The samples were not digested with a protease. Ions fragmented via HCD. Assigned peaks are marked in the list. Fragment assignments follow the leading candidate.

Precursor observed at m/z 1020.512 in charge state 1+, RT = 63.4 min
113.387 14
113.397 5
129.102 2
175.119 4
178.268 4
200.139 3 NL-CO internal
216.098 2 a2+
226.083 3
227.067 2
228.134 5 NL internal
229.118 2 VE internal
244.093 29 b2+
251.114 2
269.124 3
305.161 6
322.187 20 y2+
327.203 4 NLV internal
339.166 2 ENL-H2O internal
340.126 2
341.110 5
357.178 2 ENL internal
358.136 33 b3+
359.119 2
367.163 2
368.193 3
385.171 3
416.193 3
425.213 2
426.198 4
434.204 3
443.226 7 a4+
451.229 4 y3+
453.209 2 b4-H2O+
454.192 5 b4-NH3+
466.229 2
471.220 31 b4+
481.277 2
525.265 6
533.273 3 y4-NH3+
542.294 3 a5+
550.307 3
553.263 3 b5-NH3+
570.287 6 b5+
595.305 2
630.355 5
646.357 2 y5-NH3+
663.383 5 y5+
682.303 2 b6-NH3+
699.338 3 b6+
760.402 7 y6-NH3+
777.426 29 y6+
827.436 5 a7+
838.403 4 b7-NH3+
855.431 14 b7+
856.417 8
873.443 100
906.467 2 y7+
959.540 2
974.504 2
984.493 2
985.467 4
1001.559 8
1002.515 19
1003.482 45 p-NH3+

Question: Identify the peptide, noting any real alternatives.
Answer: NENLVERF (confident, 99%)

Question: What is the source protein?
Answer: Ribonucleoside-diphosphate reductase subunit M2 B (RRM2B, Q7LG56), residues 104 to 111 (shared; other genes: 1).

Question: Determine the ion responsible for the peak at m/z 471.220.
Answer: m/z 471.220 is due to b4+, that is, the first 4 residues (NENL), charge 1+.